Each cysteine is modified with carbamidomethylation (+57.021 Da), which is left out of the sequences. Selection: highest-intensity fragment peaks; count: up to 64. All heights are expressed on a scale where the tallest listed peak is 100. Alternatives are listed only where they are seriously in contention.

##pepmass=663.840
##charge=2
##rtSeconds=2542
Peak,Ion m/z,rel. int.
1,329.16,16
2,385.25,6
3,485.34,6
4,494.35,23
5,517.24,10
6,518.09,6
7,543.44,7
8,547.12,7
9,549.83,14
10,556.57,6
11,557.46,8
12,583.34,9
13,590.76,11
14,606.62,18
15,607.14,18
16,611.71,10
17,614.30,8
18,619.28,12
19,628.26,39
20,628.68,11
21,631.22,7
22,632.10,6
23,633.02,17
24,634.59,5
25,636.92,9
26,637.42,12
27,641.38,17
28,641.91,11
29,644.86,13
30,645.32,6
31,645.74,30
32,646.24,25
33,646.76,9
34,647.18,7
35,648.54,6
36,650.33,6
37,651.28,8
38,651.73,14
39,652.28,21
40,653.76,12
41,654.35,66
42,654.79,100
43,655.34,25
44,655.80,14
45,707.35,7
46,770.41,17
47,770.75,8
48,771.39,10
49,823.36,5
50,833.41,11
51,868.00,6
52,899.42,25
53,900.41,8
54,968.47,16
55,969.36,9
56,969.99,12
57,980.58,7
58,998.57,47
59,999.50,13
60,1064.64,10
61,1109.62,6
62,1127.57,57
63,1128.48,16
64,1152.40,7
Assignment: AKEVEEFFATR
Confidence: 99%
Calculated mass: 1325.6616 Da; Bond coverage: 7 of 10; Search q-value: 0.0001; Stretches of unproven order: F8-R11
What each peak is: 654.79 p-H2O²⁺ | 1127.57 y_9 | 998.57 y_8 | 628.26 y_10²⁺ | 899.42 y_7 | 494.35 y_4 | 641.38 y_5 | 770.41 y_6 | 329.16 b_3 | 1128.48 y_9+i | 999.50 y_8+i | 833.41 b_7 | 557.46 b_5 | 900.41 y_7+i | 1109.62 y_9-H2O

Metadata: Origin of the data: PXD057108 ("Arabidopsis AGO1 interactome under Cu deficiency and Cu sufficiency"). In terms of species, the sample is from Arabidopsis thaliana. Proteolytic enzyme: trypsin. Fragment spectra were generated by CID and measured on Orbitrap Fusion. Low-resolution MS/MS; allow 0.5 m/z on fragment masses.